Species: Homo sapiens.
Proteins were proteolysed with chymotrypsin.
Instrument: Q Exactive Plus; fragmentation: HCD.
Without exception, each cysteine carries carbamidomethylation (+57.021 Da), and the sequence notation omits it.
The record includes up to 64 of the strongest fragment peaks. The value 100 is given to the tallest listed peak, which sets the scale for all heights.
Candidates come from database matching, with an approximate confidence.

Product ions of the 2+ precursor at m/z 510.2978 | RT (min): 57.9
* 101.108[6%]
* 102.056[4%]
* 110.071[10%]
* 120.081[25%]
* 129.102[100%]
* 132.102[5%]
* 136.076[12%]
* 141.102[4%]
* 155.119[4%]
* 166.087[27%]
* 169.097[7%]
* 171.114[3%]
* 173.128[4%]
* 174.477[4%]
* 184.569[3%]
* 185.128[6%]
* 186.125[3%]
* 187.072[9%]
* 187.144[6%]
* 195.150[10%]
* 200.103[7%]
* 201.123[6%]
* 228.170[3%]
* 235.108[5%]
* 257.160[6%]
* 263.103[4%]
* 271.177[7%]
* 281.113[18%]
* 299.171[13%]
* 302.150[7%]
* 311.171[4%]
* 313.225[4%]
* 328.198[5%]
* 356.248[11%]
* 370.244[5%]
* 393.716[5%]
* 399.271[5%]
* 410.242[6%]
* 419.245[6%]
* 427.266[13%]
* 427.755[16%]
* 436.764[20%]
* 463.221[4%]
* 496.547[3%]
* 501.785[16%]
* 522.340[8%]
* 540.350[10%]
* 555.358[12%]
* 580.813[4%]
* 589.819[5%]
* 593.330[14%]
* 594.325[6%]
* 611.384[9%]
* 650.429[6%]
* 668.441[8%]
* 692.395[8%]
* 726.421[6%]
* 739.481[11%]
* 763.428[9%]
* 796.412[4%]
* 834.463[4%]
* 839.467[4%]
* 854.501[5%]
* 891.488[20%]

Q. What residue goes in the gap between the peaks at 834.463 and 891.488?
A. The spacing of 57.025 matches glycine (G), whose residue mass is 57.021.

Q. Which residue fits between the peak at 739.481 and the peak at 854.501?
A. The spacing comes out at 115.020. That corresponds to aspartate (D), residue mass 115.027.

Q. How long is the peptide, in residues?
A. Number of residues: 10.

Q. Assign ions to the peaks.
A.
- y1, 166.087
- Imm-F, 120.081
- y9, 891.488
- y2, 281.113
- prec-NH3++, 501.785
- b9++, 427.755
- y5, 593.330
- b5, 427.266
- internal-GAAV, 299.171
- b6, 555.358
- b8, 739.481
- y7, 763.428
- internal-AD, 187.072
- b7, 668.441
- y6, 692.395
- internal-GAA, 200.103
- b2-NH3, 169.097
- a1, 101.108
- b7-H2O, 650.429
- b3, 257.160
- b5-NH3, 410.242
- b9-NH3++, 419.245
- internal-LA, 185.128
- b4, 328.198
- b9, 854.501
- b8++, 370.244
- a5, 399.271
- y8, 834.463
- b4-NH3, 311.171
- y2-H2O, 263.103
- internal-KLA, 313.225
- b2, 186.125
- internal-AV, 171.114
- internal-VK, 228.170

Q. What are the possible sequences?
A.
1. KGAAVKLADF, probability 0.99

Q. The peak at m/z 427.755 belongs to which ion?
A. Assignment for m/z 427.755: b9++, i.e. the first 9 residues (KGAAVKLAD), charge 2+.

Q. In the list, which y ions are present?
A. y1, y2, y5, y6, y7, y8 and y9.

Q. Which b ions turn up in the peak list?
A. b2, b3, b4, b5, b6, b7, b8 and b9.

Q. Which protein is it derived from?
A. Calcium/calmodulin-dependent protein kinase type II subunit beta (CAMK2B, Q13554), residues 149 to 158; number of other genes with the same peptide: 3.